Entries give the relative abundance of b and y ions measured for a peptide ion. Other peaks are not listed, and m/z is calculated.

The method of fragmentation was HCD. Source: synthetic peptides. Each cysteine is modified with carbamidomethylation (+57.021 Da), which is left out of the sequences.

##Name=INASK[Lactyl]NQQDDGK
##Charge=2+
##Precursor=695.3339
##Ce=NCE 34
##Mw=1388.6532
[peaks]
m_z:147.113; height:7; ann:y1
m_z:204.134; height:45; ann:y2
m_z:228.134; height:100; ann:b2
m_z:299.171; height:28; ann:b3
m_z:319.161; height:31; ann:y3
m_z:434.188; height:36; ann:y4
m_z:502.736; height:6; ann:y8++
m_z:546.252; height:6; ann:y9++
m_z:562.247; height:22; ann:y5
m_z:690.305; height:26; ann:y6
m_z:804.348; height:76; ann:y7
m_z:1004.464; height:58; ann:y8
m_z:1091.496; height:82; ann:y9
m_z:1162.533; height:88; ann:y10
m_z:1276.576; height:26; ann:y11

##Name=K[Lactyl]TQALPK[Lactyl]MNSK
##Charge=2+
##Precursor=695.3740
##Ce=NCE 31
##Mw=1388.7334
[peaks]
m_z:147.113; height:45; ann:y1
m_z:302.171; height:35; ann:b2
m_z:348.188; height:19; ann:y3
m_z:388.702; height:5; ann:y6++
m_z:430.230; height:41; ann:b3
m_z:445.244; height:1; ann:y7++
m_z:479.228; height:14; ann:y4
m_z:501.267; height:45; ann:b4
m_z:544.792; height:1; ann:y9++
m_z:614.351; height:3; ann:b5
m_z:679.344; height:12; ann:y5
m_z:711.404; height:1; ann:b6
m_z:776.397; height:100; ann:y6
m_z:889.481; height:20; ann:y7
m_z:911.520; height:1; ann:b7
m_z:960.518; height:16; ann:y8
m_z:1088.577; height:7; ann:y9
m_z:1156.603; height:1; ann:b9
m_z:1189.625; height:13; ann:y10

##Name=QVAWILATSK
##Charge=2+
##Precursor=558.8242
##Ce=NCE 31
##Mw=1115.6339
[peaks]
m_z:147.113; height:65; ann:y1
m_z:228.134; height:100; ann:b2
m_z:234.145; height:58; ann:y2
m_z:299.171; height:27; ann:b3
m_z:335.193; height:34; ann:y3
m_z:406.230; height:49; ann:y4
m_z:485.251; height:12; ann:b4
m_z:519.314; height:81; ann:y5
m_z:632.398; height:77; ann:y6
m_z:782.456; height:6; ann:b7
m_z:818.477; height:49; ann:y7
m_z:889.514; height:61; ann:y8
m_z:988.583; height:7; ann:y9

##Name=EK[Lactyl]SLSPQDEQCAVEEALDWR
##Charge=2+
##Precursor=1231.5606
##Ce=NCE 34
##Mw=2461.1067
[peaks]
m_z:175.119; height:23; ann:y1
m_z:330.166; height:16; ann:b2
m_z:361.198; height:59; ann:y2
m_z:417.198; height:19; ann:b3
m_z:476.225; height:13; ann:y3
m_z:789.389; height:17; ann:y6
m_z:918.432; height:17; ann:y7
m_z:1017.500; height:17; ann:y8
m_z:1088.537; height:14; ann:y9
m_z:1214.554; height:100; ann:b10

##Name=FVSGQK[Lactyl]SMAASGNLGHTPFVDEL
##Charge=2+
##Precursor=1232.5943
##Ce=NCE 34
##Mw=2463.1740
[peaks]
m_z:247.144; height:66; ann:b2
m_z:334.176; height:12; ann:b3
m_z:519.256; height:17; ann:b5
m_z:621.312; height:19; ann:y11++
m_z:719.361; height:100; ann:y6
m_z:719.372; height:100; ann:b6
m_z:806.404; height:19; ann:b7
m_z:820.409; height:19; ann:y7
m_z:937.445; height:11; ann:b8
m_z:957.468; height:25; ann:y8
m_z:1014.489; height:37; ann:y9
m_z:1127.573; height:14; ann:y10
m_z:1298.638; height:16; ann:y12
m_z:1385.670; height:35; ann:y13
m_z:1456.707; height:25; ann:y14
m_z:1527.744; height:34; ann:y15
m_z:1658.784; height:22; ann:y16
m_z:1745.816; height:25; ann:y17
m_z:1745.828; height:25; ann:b17

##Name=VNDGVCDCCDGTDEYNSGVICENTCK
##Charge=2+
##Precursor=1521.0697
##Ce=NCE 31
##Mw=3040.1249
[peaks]
m_z:147.113; height:4; ann:y1
m_z:214.119; height:4; ann:b2
m_z:307.143; height:34; ann:y2
m_z:386.167; height:33; ann:b4
m_z:408.191; height:13; ann:y3
m_z:485.235; height:10; ann:b5
m_z:522.234; height:27; ann:y4
m_z:645.266; height:7; ann:b6
m_z:651.277; height:30; ann:y5
m_z:760.293; height:3; ann:b7
m_z:811.307; height:100; ann:y6
m_z:924.391; height:40; ann:y7
m_z:1023.460; height:13; ann:y8
m_z:1080.481; height:1; ann:y9
m_z:1167.513; height:18; ann:y10
m_z:1278.956; height:12; ann:y21++
m_z:1468.477; height:16; ann:b13
m_z:1573.662; height:2; ann:y13
m_z:1597.520; height:8; ann:b14
m_z:1688.689; height:13; ann:y14
m_z:1760.583; height:6; ann:b15
m_z:1846.758; height:5; ann:y16
m_z:1874.626; height:6; ann:b16

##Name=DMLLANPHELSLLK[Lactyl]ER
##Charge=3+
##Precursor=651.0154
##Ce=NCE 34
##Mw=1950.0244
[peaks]
m_z:175.119; height:18; ann:y1
m_z:247.075; height:100; ann:b2
m_z:304.162; height:6; ann:y2
m_z:360.159; height:29; ann:b3
m_z:504.278; height:15; ann:y3
m_z:598.835; height:57; ann:y9++
m_z:617.362; height:22; ann:y4
m_z:647.362; height:76; ann:y10++
m_z:704.383; height:7; ann:y11++
m_z:730.446; height:11; ann:y5
m_z:739.902; height:32; ann:y12++
m_z:796.444; height:37; ann:y13++
m_z:817.478; height:50; ann:y6
m_z:852.986; height:21; ann:y14++
m_z:930.562; height:59; ann:y7
m_z:1059.604; height:80; ann:y8
m_z:1196.663; height:23; ann:y9
m_z:1293.716; height:48; ann:y10
m_z:1407.759; height:3; ann:y11

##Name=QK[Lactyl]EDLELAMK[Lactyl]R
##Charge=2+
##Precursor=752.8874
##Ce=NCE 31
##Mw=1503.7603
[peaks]
m_z:175.119; height:100; ann:y1
m_z:329.182; height:25; ann:b2
m_z:375.235; height:10; ann:y2
m_z:506.276; height:9; ann:y3
m_z:577.313; height:57; ann:y4
m_z:686.336; height:12; ann:b5
m_z:690.397; height:61; ann:y5
m_z:819.439; height:51; ann:y6
m_z:928.462; height:5; ann:b7
m_z:932.523; height:11; ann:y7
m_z:999.499; height:7; ann:b8
m_z:1047.550; height:63; ann:y8
m_z:1176.593; height:42; ann:y9

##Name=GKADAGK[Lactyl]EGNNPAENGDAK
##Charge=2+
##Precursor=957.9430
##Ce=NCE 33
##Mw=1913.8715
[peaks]
m_z:147.113; height:11; ann:y1
m_z:186.124; height:26; ann:b2
m_z:218.150; height:37; ann:y2
m_z:257.161; height:21; ann:b3
m_z:372.188; height:41; ann:b4
m_z:390.198; height:24; ann:y4
m_z:443.225; height:13; ann:b5
m_z:504.241; height:60; ann:y5
m_z:633.284; height:26; ann:y6
m_z:700.362; height:22; ann:b7
m_z:801.374; height:100; ann:y8
m_z:915.417; height:23; ann:y9
m_z:1029.460; height:10; ann:y10
m_z:1086.481; height:52; ann:y11
m_z:1114.512; height:32; ann:b11
m_z:1215.524; height:43; ann:y12
m_z:1472.661; height:21; ann:y14
m_z:1543.698; height:16; ann:y15